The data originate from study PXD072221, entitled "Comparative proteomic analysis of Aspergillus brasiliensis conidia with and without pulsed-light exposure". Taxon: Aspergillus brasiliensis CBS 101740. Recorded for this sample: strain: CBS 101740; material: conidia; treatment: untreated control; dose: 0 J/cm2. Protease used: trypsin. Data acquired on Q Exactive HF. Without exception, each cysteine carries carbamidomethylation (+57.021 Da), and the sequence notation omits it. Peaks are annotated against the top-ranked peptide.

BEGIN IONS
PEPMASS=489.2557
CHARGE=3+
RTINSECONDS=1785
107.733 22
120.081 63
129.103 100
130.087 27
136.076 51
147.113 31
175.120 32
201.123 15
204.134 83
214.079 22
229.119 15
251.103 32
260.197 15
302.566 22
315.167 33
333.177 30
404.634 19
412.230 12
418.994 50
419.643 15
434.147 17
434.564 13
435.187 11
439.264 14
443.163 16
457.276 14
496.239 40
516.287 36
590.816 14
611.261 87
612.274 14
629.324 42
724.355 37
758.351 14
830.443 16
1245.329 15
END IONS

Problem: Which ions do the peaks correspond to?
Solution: 147.11: y1; 204.13: y2; 333.18: y3; 496.24: y4; 611.26: y5; 724.36: y6; 590.82: y11^2; 629.32: b7; 315.17: b7^2; 129.10: y1-H2O; 130.09: y1-NH3; 201.12: ID-CO internal; 229.12: ID internal; 136.08: immonium Y

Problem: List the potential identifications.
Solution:
* ADVKGGTIIDYEGK, probability 99%